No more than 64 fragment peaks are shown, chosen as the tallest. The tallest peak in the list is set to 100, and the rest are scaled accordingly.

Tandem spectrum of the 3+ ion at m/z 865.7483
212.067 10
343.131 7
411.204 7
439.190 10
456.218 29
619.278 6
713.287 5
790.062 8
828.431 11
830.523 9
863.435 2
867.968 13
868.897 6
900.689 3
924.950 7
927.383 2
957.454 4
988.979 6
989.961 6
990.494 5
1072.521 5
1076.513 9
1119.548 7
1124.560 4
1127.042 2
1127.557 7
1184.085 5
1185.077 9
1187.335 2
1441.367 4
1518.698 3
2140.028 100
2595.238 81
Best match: NNNIYQLNPYMTTEANHNTSKK
Certainty: very likely
Modified residues: none; Calculated mass: 2594.2183 Da; Precursor error: +1.8 ppm; Intensity explained: 50%; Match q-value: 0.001; Organism: Flavobacterium johnsoniae; Cleavage: one end was not made by the enzyme; Residues the ladder does not order: L7-A15, N16-K22
Assignments:
- b(2)-NH3, 212.067
- b(3), 343.131
- b(4)-NH3, 439.190
- b(4), 456.218
- b(5), 619.278
- y(7), 828.431
- y(16)++, 924.950
- b(8)-NH3, 957.454
- y(17)++, 988.979
- y(19)++, 1127.042
- y(20)++, 1184.085
- y(18), 2140.028

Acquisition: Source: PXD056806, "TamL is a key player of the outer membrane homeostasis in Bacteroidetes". Source species: Flavobacterium johnsoniae. Experimental condition: medium: CYE medium. Protease: trypsin. The instrument was timsTOF Pro.